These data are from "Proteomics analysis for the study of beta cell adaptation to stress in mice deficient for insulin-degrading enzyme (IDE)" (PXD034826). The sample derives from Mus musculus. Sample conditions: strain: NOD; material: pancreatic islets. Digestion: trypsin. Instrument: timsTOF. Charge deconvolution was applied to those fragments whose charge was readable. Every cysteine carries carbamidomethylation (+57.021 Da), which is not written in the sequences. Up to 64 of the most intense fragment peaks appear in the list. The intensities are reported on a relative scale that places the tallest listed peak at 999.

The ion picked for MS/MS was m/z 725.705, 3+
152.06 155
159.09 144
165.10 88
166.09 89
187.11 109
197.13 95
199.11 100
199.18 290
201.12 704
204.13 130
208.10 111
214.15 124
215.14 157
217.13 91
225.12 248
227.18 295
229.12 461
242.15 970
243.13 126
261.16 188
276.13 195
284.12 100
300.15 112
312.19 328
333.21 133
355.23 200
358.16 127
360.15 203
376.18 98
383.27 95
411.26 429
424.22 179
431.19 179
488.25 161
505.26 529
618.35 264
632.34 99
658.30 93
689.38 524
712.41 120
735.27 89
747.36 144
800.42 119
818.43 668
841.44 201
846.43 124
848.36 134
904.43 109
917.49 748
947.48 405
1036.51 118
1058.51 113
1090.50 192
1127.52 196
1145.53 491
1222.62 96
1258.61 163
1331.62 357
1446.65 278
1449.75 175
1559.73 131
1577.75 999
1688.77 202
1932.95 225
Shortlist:
1) TPLVPGFECSGIVEALGDSVK 99%
Molecular formula: C96H155N23O32S; Share of listed intensity explained: 42%; Bonds covered: 12 of 20; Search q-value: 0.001; Neutral mass: 2174.093 Da; Order not fixed by the main ion series: T1-P2, P5-F7, C9-G11, G17-D18, S19-K21
Peak identities: {"b2": 199.11, "internal ALG": 242.15, "internal VEA": 300.15, "b3": 312.19, "y3": 333.21, "a4": 383.27, "b4": 411.26, "internal PGFE": 431.19, "y5": 505.26, "y6": 618.35, "y7": 689.38, "b7": 712.41, "y8-H2O": 800.42, "y8": 818.43, "b8": 841.44, "y9": 917.49, "b11-H2O": 1127.52, "b11": 1145.53, "b12": 1258.61}